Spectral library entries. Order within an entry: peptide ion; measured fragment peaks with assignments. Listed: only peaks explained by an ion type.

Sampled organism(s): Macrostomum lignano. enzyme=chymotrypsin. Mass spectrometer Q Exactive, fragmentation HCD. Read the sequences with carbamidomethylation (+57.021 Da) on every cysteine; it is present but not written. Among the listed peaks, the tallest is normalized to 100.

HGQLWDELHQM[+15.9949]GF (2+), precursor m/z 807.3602
101.07	9	imm. Q
102.06	4	imm. E
110.07	100	imm. H
120.08	25	imm. F
159.09	11	imm. W
166.09	9	y1
167.09	7	a2
186.09	5	int(GQ)
195.09	45	b2
205.10	10	y2-H2O
223.11	6	y2
266.12	8	int(HQ)
305.14	15	b3-H2O
306.12	7	b3-NH3
323.15	16	b3
370.14	6	y3
408.24	4	a4
436.23	11	b4
480.19	6	y4-H2O
498.20	4	y4
558.76	8	b9(2+)
571.26	5	y5-CH4SO
622.31	4	b5
622.79	13	b10(2+)
635.26	8	y5
696.31	4	b11(2+)
737.34	6	b6
775.36	8	p-CH4SO(2+)
866.38	5	b7
979.46	10	b8
Chance of being right: 0.99

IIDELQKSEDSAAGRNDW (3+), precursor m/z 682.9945
101.07	7	imm. Q
159.09	5	imm. W
199.18	100	a2
205.10	4	y1
217.08	10	int(SE)
227.18	17	b2
229.12	5	int(ID)
242.15	11	int(LQ)
245.08	24	int(DE)
257.16	4	int(QK)
342.20	7	b3
358.16	19	int(IDE)
471.24	7	b4
647.29	15	y5
668.30	5	y12(2+)
718.33	17	y6
723.82	4	y13-NH3(2+)
789.36	8	y7
876.40	11	y8
910.91	13	y16(2+)
991.42	5	y9
1207.49	10	y11
Chance of being right: 0.99

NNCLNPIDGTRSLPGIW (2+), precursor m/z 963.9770
133.04	32	imm. C(cam)
155.08	64	int(PG)
159.09	8	imm. W
205.10	24	y1
212.07	17	b2-NH3
229.09	48	b2
268.17	54	int(LPG)
274.12	14	int(CL)
275.08	11	int(NC)
318.18	17	y2
372.10	23	b3-NH3
388.16	28	int(NCL)
389.12	88	b3
472.26	66	y4
502.21	20	b4
599.22	9	b5-NH3
616.25	12	b5
986.54	50	y9
1101.57	23	y10
1311.70	100	y12
1425.75	31	y13
1427.71	22	a13
1455.70	19	b13
1538.83	11	y14
Chance of being right: 0.99

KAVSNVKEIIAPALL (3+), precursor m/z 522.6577
132.10	100	y1
141.10	38	b3-H2O(2+)
157.13	10	int(IA-CO)
169.10	54	int(AP)
185.13	9	int(IA)
187.11	17	int(VS)
200.14	9	b2
227.18	8	y2-H2O
240.13	16	int(APA)
245.19	40	y2
282.18	16	b3-NH3
299.21	12	b3
485.29	10	b9(2+)
541.83	8	b10(2+)
577.35	21	b11(2+)
599.35	15	b6
625.88	12	b12(2+)
661.40	13	b13(2+)
Chance of being right: 0.99